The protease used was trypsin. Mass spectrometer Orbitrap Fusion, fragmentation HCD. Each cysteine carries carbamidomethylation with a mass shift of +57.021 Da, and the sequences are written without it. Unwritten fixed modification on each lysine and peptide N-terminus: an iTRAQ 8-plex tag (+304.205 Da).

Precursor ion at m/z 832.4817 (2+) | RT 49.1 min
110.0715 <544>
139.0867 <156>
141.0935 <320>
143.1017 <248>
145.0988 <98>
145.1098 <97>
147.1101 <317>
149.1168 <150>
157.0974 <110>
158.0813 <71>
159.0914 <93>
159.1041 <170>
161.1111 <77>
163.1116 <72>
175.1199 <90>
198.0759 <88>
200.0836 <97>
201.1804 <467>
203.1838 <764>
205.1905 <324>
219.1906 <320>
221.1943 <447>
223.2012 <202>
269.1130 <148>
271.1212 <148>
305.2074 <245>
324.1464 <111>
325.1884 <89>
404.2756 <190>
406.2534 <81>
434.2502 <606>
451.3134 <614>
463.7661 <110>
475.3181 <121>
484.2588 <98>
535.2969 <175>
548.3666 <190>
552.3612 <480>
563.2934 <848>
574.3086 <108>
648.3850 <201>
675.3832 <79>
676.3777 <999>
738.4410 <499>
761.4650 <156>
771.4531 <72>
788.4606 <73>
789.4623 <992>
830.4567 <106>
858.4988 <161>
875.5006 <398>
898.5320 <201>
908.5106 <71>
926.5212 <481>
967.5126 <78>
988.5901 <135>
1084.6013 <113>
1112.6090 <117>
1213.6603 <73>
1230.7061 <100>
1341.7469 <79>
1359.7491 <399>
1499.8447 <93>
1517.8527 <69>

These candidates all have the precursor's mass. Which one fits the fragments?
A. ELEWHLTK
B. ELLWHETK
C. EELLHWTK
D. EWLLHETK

C, namely EELLHWTK. Ion matches (b and y): 8 for A, 6 for B, 14 for C and 6 for D.

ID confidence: 0.99
Explained peaks:
676.3777 → b3
789.4623 → b4
563.2934 → b2
451.3134 → y1
434.2502 → b1
110.0715 → imm. H
738.4410 → y3
926.5212 → b5
552.3612 → y2
875.5006 → y4
648.3850 → a3
535.2969 → a2
761.4650 → a4
988.5901 → y5
1112.6090 → b6
1084.6013 → a6
324.1464 → internal-HW
463.7661 → b5 2+
1230.7061 → y7
159.0914 → imm. W
406.2534 → a1
1213.6603 → b7
771.4531 → b4-H2O
908.5106 → b5-H2O